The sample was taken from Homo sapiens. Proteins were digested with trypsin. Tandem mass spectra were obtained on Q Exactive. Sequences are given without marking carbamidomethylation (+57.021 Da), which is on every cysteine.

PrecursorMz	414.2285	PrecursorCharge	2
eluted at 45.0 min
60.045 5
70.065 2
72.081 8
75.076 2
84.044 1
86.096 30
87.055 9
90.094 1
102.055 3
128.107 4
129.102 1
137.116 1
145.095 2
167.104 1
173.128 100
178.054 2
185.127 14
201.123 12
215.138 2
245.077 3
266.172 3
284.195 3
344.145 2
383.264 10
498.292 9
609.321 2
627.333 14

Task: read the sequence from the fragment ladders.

The precursor sits at m/z 414.2285 with charge 2+, so the neutral mass is 826.442 Da.

Here is the y series, read from the C-terminus and starting from water plus a proton (19.018):
y1 185.127: +166.109 = R(+10.01)
y2 284.195: +99.068 = V
y3 383.264: +99.069 = V
y4 498.292: +115.028 = D
y5 627.333: +129.041 = E
Delta mass, final y ion to intact peptide (MH+): 200.12 = a gap that may be L/I + S, or T + V (this step gives no order)

Result: <gap 200.12>EDVVR[Label:13C(6)15N(4)], incomplete where a mass is shown.

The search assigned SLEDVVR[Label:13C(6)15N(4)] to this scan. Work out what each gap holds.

200.12: SL, 200.116 by calculation
The whole peptide comes to 826.442 Da, against 826.442 measured.

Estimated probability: 99%
Ion assignments:
| m/z | ion |
|---|---|
| 173.13 | a2 |
| 86.10 | immonium L/I |
| 185.13 | y1 |
| 627.33 | y5 |
| 201.12 | b2 |
| 383.26 | y3 |
| 498.29 | y4 |
| 72.08 | immonium V |
| 60.05 | a1 |
| 284.20 | y2 |
| 102.06 | immonium E |
| 245.08 | internal ED |
| 609.32 | y5-H2O |
| 344.15 | internal EDV |
| 84.04 | immonium E-H2O |